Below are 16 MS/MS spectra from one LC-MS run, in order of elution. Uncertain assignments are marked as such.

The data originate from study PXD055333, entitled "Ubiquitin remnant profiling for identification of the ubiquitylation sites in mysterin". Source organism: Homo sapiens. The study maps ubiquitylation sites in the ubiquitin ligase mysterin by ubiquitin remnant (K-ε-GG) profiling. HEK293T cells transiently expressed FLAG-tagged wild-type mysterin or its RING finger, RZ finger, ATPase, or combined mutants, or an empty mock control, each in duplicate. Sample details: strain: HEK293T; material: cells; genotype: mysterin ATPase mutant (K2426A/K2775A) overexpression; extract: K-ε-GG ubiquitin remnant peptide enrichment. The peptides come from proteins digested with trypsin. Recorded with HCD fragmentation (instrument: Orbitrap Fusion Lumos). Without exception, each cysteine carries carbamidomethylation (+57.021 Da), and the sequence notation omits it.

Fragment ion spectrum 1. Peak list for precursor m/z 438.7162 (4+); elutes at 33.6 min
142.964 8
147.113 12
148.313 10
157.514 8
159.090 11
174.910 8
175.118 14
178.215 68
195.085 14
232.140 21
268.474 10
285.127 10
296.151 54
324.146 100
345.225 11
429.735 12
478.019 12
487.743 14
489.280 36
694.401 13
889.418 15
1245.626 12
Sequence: HGVSHK[GG]VDDSSGSIGR
Match confidence: good
PTMs: a diglycine remnant of ubiquitin on K6
Backbone bonds with an ion: 6 of 15
Residues whose order the peaks leave open: H1-G2, V3-D8, D9-S11, G12-S13
Ion assignments: 489.280: y(5), 232.140: y(2), 175.118: y(1), 195.085: b(2), 487.743: b(8)^2, 345.225: y(3)

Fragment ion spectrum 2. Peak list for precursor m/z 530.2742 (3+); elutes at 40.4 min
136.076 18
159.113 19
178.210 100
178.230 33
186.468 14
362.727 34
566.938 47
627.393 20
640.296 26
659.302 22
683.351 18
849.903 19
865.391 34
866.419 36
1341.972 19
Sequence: KFSAGGDSDPPLK[GG]R
Match confidence: tentative
Ion assignments: 362.727: y(5)^2, 627.393: y(4)

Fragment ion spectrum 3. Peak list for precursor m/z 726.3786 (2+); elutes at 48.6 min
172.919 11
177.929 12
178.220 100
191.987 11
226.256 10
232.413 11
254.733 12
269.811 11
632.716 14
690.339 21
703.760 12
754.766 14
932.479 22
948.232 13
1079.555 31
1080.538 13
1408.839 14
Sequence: VSSVFK[GG]DEATVR
Match confidence: good
PTMs: a diglycine remnant of ubiquitin on K6
Backbone bonds with an ion: 3 of 11
Residues whose order the peaks leave open: V1-V4, D7-R12
Ion assignments: 1079.555: y(8), 932.479: y(7), 690.339: y(6)

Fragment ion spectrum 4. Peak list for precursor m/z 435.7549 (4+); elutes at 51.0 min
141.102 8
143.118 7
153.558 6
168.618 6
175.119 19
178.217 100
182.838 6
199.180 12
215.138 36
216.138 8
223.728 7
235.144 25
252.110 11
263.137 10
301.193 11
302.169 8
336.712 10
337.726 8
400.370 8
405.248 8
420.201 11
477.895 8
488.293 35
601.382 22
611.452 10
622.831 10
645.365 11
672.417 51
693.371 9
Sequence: KKLYCIYVAIGQKR
Match confidence: good
PTMs: only the fixed ones
Backbone bonds with an ion: 6 of 13
Residues whose order the peaks leave open: K1-C5, I6-V8, Q12-K13
Ion assignments: 672.417: y(6), 488.293: y(4), 601.382: y(5), 175.119: y(1), 301.193: y(5)^2, 336.712: y(6)^2, 693.371: b(5), 405.248: int(KLY), 216.138: y(3)^2

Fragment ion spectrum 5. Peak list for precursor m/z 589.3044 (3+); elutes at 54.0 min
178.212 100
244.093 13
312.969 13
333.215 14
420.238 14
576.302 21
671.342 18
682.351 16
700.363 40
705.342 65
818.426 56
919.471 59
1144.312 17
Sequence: LK[GG]ENTFTIENESVK
Match confidence: good
PTMs: a diglycine remnant of ubiquitin on K2
Backbone bonds with an ion: 6 of 13
Residues whose order the peaks leave open: L1-T5, N10-E11, S12-K14
Ion assignments: 705.342: y(6), 919.471: y(8), 818.426: y(7), 700.363: b(5), 576.302: y(5), 682.351: b(5)-H2O, 333.215: y(3), 244.093: int(EN)

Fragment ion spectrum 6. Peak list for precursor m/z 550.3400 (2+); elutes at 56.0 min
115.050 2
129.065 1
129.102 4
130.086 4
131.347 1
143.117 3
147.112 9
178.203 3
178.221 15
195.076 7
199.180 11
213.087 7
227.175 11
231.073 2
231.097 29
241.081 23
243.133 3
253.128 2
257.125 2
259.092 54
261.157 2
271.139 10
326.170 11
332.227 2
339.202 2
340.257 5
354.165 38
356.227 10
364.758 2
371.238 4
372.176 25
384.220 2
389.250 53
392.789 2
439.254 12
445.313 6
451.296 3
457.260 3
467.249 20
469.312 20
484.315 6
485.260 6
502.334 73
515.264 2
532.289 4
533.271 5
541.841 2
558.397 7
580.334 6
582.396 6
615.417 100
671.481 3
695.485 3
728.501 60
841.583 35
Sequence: EELLLLK[GG]K
Match confidence: firm
PTMs: a diglycine remnant of ubiquitin on K7
Backbone bonds with an ion: 6 of 7
Residues whose order the peaks leave open: none
Ion assignments: 615.417: y(4), 502.334: y(3), 728.501: y(5), 259.092: b(2), 389.250: y(2), 354.165: b(3)-H2O, 841.583: y(6), 231.097: a(2), 372.176: b(3), 241.081: b(2)-H2O, 467.249: b(4)-H2O, 469.312: int(LLK[GG]), 227.175: int(LL), 199.180: int(LL-CO), 356.227: int(LK[GG]), 147.112: y(1), 485.260: b(4), 582.396: int(LLLK[GG]), 580.334: b(5)-H2O, 340.257: int(LLL), 371.238: y(2)-H2O, 130.086: y(1)-NH3, 129.102: y(1)-H2O, 243.133: int(EL), 364.758: y(5)^2

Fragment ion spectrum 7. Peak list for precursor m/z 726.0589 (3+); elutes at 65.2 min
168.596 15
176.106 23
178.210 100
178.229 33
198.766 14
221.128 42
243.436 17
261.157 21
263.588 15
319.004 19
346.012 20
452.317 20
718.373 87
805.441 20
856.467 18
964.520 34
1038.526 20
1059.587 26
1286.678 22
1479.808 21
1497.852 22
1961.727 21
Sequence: FTSDTK[GG]PIINKVASVAENK
Match confidence: speculative
Lower-ranked matches: FTSDTKPIINK[GG]VASVAENK (speculative)
The peaks do not settle the modification site.
Ion assignments (top candidate): 718.373: y(7), 221.128: a(2), 964.520: y(17)^2, 1059.587: y(10), 261.157: y(2)

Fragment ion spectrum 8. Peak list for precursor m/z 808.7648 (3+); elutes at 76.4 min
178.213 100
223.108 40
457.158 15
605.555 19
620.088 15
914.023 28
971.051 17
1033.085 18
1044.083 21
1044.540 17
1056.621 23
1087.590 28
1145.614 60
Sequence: SYSM[Oxidation]IVNNLLKPISVEGSSK[GG]K
Match confidence: tentative
Lower-ranked matches: SYSM[Oxidation]IVNNLLKPISVEGSSKK[GG] (speculative)
The peaks do not settle the modification site.
Ion assignments (top candidate): 1145.614: y(10), 223.108: a(2), 914.023: y(16)^2, 1087.590: y(19)^2, 1044.083: y(18)^2

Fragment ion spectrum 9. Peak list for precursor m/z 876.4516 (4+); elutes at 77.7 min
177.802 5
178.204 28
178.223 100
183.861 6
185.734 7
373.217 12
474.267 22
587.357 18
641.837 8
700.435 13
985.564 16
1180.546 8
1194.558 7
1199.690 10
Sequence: KIVAK[GG]SSLQYSSPAPDGCGDQTLGDLLLTPTR
Match confidence: speculative
Lower-ranked matches: K[GG]IVAKSSLQYSSPAPDGCGDQTLGDLLLTPTR (speculative)
The peaks do not settle the modification site.
Ion assignments (top candidate): 474.267: y(4), 587.357: y(5), 985.564: y(9), 700.435: y(6), 373.217: y(3), 1199.690: y(11), 1194.558: b(22)-NH3^2

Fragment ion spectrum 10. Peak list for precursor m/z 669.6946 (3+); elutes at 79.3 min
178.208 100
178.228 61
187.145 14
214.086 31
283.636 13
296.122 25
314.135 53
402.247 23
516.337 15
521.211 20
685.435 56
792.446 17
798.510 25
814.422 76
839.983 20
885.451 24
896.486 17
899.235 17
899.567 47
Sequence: FM[Oxidation]GTELNGK[GG]TLGILGLGR
Match confidence: tentative
Ion assignments: 685.435: y(7), 899.567: y(9), 798.510: y(8), 402.247: y(4)

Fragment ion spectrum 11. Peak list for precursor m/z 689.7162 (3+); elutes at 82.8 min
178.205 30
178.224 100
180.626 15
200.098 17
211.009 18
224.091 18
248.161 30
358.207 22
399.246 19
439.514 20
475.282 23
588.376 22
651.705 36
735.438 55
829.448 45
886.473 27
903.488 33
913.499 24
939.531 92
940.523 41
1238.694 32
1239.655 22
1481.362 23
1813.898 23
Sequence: KLIDEMVGK[GG]GFFLVQTK
Match confidence: good
PTMs: a diglycine remnant of ubiquitin on K9
Backbone bonds with an ion: 7 of 16
Residues whose order the peaks leave open: K1-V7, G10-F11, V14-Q15, T16-K17
Ion assignments: 939.531: y(8), 735.438: y(6), 829.448: b(7), 1238.694: y(10), 248.161: y(2), 886.473: b(8), 475.282: y(4), 358.207: y(3)-H2O, 588.376: y(5)

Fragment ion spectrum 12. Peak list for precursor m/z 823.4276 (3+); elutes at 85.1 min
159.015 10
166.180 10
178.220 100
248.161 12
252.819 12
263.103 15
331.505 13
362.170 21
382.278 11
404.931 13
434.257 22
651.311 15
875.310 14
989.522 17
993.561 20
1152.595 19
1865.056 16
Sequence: FDVINLAAEK[GG]TYNNLDVSVTK
Match confidence: good
PTMs: a diglycine remnant of ubiquitin on K10
Backbone bonds with an ion: 6 of 20
Residues whose order the peaks leave open: F1-D2, I4-T11, N13-V17, S18-V19, T20-K21
Ion assignments: 434.257: y(4), 362.170: b(3), 1152.595: y(10), 989.522: y(9), 263.103: b(2), 248.161: y(2)

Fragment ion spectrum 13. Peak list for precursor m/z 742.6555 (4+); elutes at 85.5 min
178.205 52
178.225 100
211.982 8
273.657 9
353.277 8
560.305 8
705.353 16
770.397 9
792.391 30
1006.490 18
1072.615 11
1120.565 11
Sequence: IK[GG]VPTQIIWGKQDQVLDVSGADMLAK
Match confidence: tentative
Lower-ranked matches: IKVPTQIIWGK[GG]QDQVLDVSGADMLAK (speculative)
The peaks do not settle the modification site.
Ion assignments (top candidate): 792.391: y(8), 1006.490: y(10), 705.353: y(7)

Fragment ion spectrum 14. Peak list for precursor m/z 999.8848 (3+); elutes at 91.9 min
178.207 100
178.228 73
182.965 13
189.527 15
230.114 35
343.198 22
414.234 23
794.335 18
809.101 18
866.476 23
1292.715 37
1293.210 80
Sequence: TQIAPGSQTVLGIGPGPADLIDK[GG]VTGHLK
Match confidence: tentative
Ion assignments: 1293.210: y(25)^2 iso1, 1292.715: y(25)^2, 230.114: b(2), 414.234: b(4), 866.476: y(16)^2, 343.198: b(3)

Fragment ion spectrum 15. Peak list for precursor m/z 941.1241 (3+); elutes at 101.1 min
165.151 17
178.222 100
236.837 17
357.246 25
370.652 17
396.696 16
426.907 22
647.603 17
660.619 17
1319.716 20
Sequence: [Gln->pyro-Glu]-QAVAK[GG]MVQQCCTYVEEITDLPIK
Match confidence: tentative
Ion assignments: 357.246: y(3), 1319.716: y(11)

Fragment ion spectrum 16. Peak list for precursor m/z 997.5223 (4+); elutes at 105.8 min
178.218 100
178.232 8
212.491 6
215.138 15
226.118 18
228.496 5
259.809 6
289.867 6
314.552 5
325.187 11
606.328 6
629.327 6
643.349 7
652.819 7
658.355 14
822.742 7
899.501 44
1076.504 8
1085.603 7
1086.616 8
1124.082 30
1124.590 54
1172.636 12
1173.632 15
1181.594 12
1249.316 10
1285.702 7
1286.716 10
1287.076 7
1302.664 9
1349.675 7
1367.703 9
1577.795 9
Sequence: ELPQVSFVK[GG]LEAEGVPEVSEKYEISSVPTFLFFK
Match confidence: tentative
Ion assignments: 1124.590: y(19)^2 iso1, 899.501: y(7), 1124.082: y(19)^2, 226.118: int(PQ), 215.138: a(2), 1173.632: y(10) iso1, 658.355: int(PQVSFV), 1172.636: y(10), 325.187: int(PQV), 1086.616: y(9) iso1, 1085.603: y(9), 606.328: int(PTFLF)